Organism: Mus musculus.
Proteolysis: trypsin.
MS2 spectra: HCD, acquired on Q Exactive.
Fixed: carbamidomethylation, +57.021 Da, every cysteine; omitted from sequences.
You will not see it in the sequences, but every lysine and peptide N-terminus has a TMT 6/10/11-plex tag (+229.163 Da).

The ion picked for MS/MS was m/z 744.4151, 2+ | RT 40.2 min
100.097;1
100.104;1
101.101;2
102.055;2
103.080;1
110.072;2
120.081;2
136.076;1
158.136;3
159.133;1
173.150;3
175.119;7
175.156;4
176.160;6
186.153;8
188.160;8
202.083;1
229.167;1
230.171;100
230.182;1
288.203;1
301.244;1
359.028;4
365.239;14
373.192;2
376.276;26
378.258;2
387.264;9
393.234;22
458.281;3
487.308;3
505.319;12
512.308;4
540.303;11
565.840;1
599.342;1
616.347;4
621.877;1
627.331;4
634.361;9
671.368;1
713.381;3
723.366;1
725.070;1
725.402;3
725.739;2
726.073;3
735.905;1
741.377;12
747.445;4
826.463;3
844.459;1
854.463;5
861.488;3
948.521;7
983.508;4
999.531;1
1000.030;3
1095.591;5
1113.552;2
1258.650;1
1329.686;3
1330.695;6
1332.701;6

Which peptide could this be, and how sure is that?
1. YFSNIEEK (0.99)

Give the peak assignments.
376.276 -> y1, 505.319 -> y2, 634.361 -> y3, 747.445 -> y4, 861.488 -> y5, 948.521 -> y6, 1095.591 -> y7, 393.234 -> b1, 540.303 -> b2, 627.331 -> b3, 741.377 -> b4, 854.463 -> b5, 983.508 -> b6, 487.308 -> y2-H2O, 616.347 -> y3-H2O, 844.459 -> y5-NH3, 723.366 -> b4-H2O, 365.239 -> a1, 512.308 -> a2, 599.342 -> a3, 713.381 -> a4, 826.463 -> a5, 735.905 -> precursor-NH3(2+), 202.083 -> internal SN, 102.055 -> imm. E, 120.081 -> imm. F, 136.076 -> imm. Y, 230.171 -> whole tag

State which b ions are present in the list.
b1, b2, b3, b4, b5 and b6.

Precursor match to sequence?
The calculated m/z comes out at 744.4109, for an error of +5.6 ppm.

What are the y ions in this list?
y1, y2, y3, y4, y5, y6 and y7.